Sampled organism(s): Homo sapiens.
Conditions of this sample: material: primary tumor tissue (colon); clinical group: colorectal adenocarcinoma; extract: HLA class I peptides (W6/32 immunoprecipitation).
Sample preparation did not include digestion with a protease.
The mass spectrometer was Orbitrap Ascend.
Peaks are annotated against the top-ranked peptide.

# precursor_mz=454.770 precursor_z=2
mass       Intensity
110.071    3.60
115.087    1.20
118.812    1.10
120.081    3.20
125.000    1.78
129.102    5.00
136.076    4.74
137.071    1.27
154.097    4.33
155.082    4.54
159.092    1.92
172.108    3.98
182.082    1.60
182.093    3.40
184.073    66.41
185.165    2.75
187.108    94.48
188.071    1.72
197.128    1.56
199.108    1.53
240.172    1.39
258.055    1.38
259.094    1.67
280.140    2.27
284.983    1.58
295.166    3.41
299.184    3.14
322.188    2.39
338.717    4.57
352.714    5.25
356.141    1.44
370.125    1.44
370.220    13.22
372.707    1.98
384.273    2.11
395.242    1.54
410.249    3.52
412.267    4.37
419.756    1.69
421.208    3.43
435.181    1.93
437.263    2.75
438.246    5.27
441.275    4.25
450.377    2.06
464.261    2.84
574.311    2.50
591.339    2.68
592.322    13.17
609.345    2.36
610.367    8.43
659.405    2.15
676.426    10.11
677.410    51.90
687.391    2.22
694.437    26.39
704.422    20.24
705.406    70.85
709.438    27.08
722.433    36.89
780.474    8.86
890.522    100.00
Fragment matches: 187.108: y2 +PA | 610.367: y6 | 709.438: y7 +V | 780.474: y8 +A | 609.345: b6 | 722.433: b7 +L | 410.249: b8^2 +P | 182.093: b2-H2O | 437.263: b4-H2O | 438.246: b4-NH3 | 591.339: b6-H2O | 592.322: b6-NH3 | 704.422: b7-H2O | 705.406: b7-NH3 | 352.714: b7-H2O^2 | 172.108: a2 | 694.437: a7 | 155.082: PG internal
Best hit: QAVRPGLPA
Reliability: very strong, 99%
Chemical formula: C40H69N13O11 | Matched intensity: 50% | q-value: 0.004 | Taxon: Homo sapiens | Observed mass: 907.525 Da | Order not shown by the fragments: R4-G6